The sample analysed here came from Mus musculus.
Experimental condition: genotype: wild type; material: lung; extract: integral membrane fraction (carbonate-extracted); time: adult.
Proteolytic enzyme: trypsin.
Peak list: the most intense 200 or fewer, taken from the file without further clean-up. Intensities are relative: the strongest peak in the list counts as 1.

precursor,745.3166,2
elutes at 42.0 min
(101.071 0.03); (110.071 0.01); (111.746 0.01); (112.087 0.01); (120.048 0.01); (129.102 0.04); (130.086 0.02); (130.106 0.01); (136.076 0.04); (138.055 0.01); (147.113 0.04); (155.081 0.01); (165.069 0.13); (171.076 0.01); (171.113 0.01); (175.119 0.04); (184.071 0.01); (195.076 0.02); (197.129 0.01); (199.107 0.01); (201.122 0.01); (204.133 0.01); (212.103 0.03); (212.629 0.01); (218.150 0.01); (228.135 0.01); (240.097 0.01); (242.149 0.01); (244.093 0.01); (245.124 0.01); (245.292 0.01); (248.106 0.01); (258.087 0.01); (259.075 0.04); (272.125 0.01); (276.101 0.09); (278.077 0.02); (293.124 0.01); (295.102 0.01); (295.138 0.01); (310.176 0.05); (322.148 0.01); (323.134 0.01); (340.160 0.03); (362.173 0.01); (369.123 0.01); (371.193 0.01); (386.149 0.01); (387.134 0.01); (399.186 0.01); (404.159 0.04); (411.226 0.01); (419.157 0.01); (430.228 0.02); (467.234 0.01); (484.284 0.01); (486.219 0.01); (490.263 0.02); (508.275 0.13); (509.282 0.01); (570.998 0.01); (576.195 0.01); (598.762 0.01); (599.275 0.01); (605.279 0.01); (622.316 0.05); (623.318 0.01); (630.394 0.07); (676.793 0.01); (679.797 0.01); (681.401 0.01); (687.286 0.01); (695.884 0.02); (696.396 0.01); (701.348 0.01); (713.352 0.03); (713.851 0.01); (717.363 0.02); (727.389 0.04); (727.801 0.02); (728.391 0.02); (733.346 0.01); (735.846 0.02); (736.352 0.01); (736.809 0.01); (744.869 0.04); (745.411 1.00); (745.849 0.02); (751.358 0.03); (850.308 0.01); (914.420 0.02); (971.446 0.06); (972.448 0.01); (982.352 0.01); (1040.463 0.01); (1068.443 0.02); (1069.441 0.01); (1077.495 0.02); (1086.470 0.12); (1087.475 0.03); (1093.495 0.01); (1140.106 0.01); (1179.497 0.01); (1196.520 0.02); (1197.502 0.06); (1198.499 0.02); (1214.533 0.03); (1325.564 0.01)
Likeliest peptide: M[Oxidation]QQN[Deamidated]GYENPTYK
Conf.: 99%
Matched intensity: 39%
Cleavages seen: 10 of 11
Interpreted peaks:
  101.071 imm(Q)
  120.048 a1+
  129.102 y1-H2O+
  130.086 y1-NH3+
  130.106 y1-H2O+ 13C
  136.076 imm(Y)
  147.113 y1+
  171.113 internal PT-CO
  199.107 internal PT
  212.103 b2-CH4SO+
  244.093 internal QN[Deamidated]
  248.106 a2+
  258.087 b2-H2O+
  259.075 b2-NH3+
  276.101 b2+
  310.176 y2+
  340.160 b3-CH4SO+
  362.173 internal PTY
  386.149 b3-H2O+
  387.134 b3-NH3+
  404.159 b3+
  411.226 y3+
  486.219 y8++
  490.263 y4-H2O+
  508.275 y4+
  509.282 y4+ 13C
  598.762 y10-H2O++
  622.316 y5+
  623.318 y5+ 13C
  733.346 y6-H2O+
  736.809 p-NH3++
  751.358 y6+
  850.308 b7-H2O+
  914.420 y7+
  971.446 y8+
  972.448 y8+ 13C
  982.352 b8+
  1086.470 y9+
  1087.475 y9+ 13C
  1196.520 y10-H2O+
  1197.502 y10-NH3+
  1198.499 y10-NH3+ 13C
  1214.533 y10+
  1325.564 y11-NH3+